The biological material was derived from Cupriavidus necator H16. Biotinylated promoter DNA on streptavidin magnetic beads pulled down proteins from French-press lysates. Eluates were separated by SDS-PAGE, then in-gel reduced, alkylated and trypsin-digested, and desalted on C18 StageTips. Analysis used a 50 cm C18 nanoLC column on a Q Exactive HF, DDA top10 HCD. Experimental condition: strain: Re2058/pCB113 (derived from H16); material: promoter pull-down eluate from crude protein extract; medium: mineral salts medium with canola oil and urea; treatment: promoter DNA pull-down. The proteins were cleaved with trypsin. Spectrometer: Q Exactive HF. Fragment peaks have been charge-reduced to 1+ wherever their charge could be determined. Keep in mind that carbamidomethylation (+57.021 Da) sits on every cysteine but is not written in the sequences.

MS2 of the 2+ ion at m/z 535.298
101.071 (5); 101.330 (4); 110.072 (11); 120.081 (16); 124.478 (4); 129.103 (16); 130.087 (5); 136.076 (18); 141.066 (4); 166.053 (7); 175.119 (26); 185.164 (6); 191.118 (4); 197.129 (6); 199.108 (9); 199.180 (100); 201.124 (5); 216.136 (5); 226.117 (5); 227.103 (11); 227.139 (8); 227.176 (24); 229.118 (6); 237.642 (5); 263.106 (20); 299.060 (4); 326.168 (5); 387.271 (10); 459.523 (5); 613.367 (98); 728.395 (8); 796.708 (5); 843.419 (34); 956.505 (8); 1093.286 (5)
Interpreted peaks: 175.119 [y1], 387.271 [y3], 613.367 [y5], 728.395 [y6], 843.419 [y7], 956.505 [y8], 227.176 [b2], 199.180 [a2], 199.108 [int PE-CO], 201.124 [int LD-CO], 227.103 [int PE], 229.118 [int LD], 326.168 [int PEV]
Putative peptide: LLDDPEVLR - 99%
Molecular formula: C47H80N12O16; Calculated monoisotopic mass: 1068.5815 Da; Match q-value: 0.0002; Protein: Tetratricopeptide repeat protein (H16_B2203, Q0JZ39); Position in protein: 256-264; Organism: Cupriavidus necator; Neutral mass: 1068.581 Da